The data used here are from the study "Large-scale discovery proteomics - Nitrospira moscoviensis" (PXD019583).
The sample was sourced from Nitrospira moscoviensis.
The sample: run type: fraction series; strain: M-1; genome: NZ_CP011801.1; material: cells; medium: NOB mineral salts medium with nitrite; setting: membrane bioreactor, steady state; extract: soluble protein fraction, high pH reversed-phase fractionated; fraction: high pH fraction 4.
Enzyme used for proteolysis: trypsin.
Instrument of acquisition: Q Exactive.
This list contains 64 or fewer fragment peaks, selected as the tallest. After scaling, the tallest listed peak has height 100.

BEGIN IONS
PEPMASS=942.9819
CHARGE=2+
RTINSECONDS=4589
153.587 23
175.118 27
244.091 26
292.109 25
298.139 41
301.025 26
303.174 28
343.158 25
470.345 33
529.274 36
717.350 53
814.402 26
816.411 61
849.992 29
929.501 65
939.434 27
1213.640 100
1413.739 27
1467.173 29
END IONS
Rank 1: QDVESIGNILVSTPEGAR (confidence 0.99)
Mods: none; Elemental formula: C79H133N23O30; Explained intensity: 67%; Protein match: Putative Heavy metal efflux pump, CzcA family, Acriflavine resistance protein B (NITMOv2_2410, A0A0K2GCY9); Organism: Nitrospira moscoviensis; Neutral mass: 1883.949 Da; Order taken from the database: Q1-D2, S5-I6, G7-I9, S12-T13, P14-E15, G16-A17
Assignments: y12 (1213.640) | y9 (929.501) | y8 (816.411) | y7 (717.350) | y5 (529.274) | y3 (303.174) | y1 (175.118) | y14 (1413.739) | b9-17 (939.434) | b2 (244.091) | b3 (343.158)